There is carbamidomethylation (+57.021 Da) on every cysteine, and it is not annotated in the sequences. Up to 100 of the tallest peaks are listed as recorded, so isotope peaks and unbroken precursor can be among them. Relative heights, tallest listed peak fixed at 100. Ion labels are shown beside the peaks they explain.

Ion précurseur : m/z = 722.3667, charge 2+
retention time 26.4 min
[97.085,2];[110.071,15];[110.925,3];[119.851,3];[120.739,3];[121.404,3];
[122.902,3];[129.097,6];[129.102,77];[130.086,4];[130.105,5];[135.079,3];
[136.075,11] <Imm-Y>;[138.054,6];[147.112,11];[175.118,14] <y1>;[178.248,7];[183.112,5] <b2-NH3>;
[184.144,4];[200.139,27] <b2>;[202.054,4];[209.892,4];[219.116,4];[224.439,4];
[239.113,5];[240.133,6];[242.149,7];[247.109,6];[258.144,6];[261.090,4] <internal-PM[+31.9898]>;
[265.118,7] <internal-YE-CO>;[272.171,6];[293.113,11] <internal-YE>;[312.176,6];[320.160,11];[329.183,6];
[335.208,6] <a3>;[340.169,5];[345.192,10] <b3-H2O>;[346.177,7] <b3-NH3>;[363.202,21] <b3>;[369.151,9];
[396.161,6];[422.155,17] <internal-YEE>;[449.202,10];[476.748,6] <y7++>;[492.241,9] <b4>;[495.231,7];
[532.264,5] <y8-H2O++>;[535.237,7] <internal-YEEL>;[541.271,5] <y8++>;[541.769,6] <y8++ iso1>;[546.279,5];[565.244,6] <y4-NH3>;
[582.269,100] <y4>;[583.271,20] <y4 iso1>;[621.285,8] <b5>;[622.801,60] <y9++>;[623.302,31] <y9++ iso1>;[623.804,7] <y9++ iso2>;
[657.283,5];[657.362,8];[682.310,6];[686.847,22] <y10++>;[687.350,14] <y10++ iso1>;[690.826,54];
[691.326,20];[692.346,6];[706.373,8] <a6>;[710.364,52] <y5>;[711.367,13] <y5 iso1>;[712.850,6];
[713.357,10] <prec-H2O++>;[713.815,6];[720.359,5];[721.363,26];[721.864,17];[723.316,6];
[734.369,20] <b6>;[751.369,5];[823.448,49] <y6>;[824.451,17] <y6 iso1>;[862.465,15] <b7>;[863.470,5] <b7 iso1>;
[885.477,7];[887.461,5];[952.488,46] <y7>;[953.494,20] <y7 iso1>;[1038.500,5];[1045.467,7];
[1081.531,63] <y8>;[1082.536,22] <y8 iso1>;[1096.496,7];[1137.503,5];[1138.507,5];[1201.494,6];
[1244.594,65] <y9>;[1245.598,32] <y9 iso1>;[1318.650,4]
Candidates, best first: {"AKYEELKPM[+31.9898]FR": "85%"}
Theoretical neutral mass: 1442.7228 Da; Error: -2.7 ppm; Bonds covered: 8 of 10; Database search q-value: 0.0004; Order not shown by the fragments: P8-F10

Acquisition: Sample: Prevotella intermedia ATCC 25611 = DSM 20706. The sample: strain: ATCC 25611. Proteins were proteolysed with trypsin. Spectra from Orbitrap Fusion Lumos.